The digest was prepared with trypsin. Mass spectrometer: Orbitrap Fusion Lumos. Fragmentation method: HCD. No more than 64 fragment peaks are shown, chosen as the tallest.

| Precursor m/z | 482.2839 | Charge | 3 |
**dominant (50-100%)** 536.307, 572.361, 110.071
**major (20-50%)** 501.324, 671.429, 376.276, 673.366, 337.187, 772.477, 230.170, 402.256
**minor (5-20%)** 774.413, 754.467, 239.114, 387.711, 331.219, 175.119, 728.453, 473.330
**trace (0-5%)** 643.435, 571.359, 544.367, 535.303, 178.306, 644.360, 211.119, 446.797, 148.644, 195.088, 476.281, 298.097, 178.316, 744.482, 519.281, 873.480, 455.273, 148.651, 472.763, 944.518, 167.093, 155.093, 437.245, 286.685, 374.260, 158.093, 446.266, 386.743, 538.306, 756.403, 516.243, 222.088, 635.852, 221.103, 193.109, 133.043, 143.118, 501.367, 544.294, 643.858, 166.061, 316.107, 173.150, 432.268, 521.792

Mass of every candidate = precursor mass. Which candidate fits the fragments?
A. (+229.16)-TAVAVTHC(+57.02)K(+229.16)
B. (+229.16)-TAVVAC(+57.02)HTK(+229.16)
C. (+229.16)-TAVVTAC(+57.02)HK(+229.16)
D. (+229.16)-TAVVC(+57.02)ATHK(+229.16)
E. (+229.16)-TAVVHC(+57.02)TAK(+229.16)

Select A ((+229.16)-TAVAVTHC(+57.02)K(+229.16)). Matched b and y ions by option: 17 for A, 9 for B, 9 for C, 6 for D and 6 for E.

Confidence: confident, 99%
Peak identities: {"y1": 376.276, "y2": 536.307, "y3": 673.366, "y3++": 337.187, "y4": 774.413, "y4++": 387.711, "y5": 873.480, "y5++": 437.245, "y6": 944.518, "y6++": 472.763, "b1": 331.219, "b2": 402.256, "b3": 501.324, "b4": 572.361, "b5": 671.429, "b6": 772.477, "b7++": 455.273, "y2-NH3": 519.281, "y4-H2O": 756.403, "b6-H2O": 754.467, "b7-H2O++": 446.266, "a2": 374.260, "a3": 473.330, "a4": 544.367, "a5": 643.435, "a6": 744.482, "precursor-H2O+++": 476.281, "internal-TH-CO": 211.119, "internal-TH-H2O": 221.103, "internal-TH": 239.114, "internal-HC(+57.02)": 298.097, "imm. H": 110.071, "imm. C(cam)": 133.043, "cleaved tag": 230.170}